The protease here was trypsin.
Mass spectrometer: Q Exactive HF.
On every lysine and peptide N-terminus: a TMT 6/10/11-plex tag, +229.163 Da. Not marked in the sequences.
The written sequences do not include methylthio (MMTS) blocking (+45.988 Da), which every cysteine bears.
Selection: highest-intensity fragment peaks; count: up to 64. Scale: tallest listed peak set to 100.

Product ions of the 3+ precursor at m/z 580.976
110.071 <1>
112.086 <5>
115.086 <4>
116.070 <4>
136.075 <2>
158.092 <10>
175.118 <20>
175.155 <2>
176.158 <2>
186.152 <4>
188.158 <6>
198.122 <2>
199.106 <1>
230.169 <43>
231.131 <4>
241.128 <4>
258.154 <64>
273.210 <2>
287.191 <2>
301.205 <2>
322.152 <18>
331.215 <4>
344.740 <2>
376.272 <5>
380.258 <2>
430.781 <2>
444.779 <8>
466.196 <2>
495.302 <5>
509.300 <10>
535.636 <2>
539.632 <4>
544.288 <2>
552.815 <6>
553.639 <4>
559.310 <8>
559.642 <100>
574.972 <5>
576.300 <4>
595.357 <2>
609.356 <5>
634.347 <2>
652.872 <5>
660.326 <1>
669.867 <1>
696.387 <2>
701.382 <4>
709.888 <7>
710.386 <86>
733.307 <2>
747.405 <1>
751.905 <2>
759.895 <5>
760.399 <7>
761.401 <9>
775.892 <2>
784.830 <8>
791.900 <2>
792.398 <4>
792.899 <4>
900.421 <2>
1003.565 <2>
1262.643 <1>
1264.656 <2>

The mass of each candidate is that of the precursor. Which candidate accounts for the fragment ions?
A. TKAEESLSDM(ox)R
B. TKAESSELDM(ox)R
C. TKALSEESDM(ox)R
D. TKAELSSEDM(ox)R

A, namely TKAEESLSDM(ox)R. Matched fragment ions of the b and y series: 11 for A, 8 for B, 8 for C and 8 for D.

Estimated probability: 99%
Labelled peaks: 175.118 (y1), 322.152 (y2), 331.215 (b1), 344.740 (b2++), 380.258 (b3++), 444.779 (b4++), 509.300 (b5++), 552.815 (b6++), 609.356 (b7++), 652.872 (b8++), 710.386 (b9++), 158.092 (y1-NH3), 258.154 (y2-CH4SO), 660.326 (y6-CH4SO), 701.382 (b9-H2O++), 559.642 (p-CH4SO+++), 574.972 (p-H2O+++), 112.086 (R-NH3 immonium), 230.169 (tag ion)